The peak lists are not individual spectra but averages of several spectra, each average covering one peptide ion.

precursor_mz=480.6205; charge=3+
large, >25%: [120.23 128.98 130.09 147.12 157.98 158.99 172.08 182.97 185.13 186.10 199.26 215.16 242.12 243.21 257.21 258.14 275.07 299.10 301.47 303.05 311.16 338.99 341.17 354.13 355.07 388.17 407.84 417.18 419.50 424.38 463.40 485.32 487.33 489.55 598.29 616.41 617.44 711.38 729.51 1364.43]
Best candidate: NAIELGLLEVLQK
ID confidence: near certain, 99%
Other candidates: -
Formula: C65H114N16O20
Share of listed intensity explained: 35%
Bond coverage: 9 of 12
Organism: Zea mays
Order taken from the database: N1-A2, E4-G6
What each peak is:
ion	m/z
y1+	147.12
b2+	186.10
y2-H2O+	257.21
y2+	275.07
b3+	299.10
y3+	388.17
y4+	487.33
b6+	598.29
y5+	616.41
b7+	711.38
y6+	729.51

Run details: The sample originates from Zea mays. These are HCD spectra. Expect fragment mass errors of up to 0.5 m/z.